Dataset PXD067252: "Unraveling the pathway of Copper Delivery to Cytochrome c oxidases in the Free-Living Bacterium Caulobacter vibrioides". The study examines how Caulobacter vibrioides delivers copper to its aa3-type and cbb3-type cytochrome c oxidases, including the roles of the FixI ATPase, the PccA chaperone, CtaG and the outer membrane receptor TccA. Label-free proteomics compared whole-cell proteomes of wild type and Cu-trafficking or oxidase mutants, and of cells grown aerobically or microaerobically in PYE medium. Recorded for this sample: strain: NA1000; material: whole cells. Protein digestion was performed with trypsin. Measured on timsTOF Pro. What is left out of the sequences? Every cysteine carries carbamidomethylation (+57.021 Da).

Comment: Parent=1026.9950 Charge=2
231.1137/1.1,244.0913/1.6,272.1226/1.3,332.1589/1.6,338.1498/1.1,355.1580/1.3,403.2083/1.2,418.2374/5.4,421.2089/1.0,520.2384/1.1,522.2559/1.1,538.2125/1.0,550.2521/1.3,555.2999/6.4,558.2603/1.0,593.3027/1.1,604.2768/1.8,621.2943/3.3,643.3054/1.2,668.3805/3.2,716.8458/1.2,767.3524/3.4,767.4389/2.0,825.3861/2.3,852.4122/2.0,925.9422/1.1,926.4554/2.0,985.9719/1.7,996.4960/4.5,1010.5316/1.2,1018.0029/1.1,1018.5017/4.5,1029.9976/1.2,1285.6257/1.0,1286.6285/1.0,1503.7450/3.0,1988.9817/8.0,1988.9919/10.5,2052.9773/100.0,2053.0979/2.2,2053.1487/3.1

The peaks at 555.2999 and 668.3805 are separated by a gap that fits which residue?
The match is leucine or isoleucine (L/I): gap 113.0806, residue mass 113.0841.

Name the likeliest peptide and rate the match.
TTFAEAFGM(ox)ADQVLHSGVR
ID confidence: 99%

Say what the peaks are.
y4 (418.2374); y5 (555.2999); y6 (668.3805); y7 (767.4389); y9 (1010.5316); y12 (1285.6257); y13^2+ (716.8458); y14 (1503.7450); y16^2+ (852.4122); y17^2+ (925.9422); b4 (421.2089); b5 (550.2521); b6 (621.2943); b8 (825.3861); b3-18 (332.1589); a5 (522.2559); prec-18^2+ (1018.0029); prec (2052.9773); y12 iso1 (1286.6285)

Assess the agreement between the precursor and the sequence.
Expected m/z 1026.9940; deviation +1.0 ppm.

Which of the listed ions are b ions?
b4, b5, b6 and b8.

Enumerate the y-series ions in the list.
y4, y5, y6, y7, y9, y12, y13, y14, y16 and y17.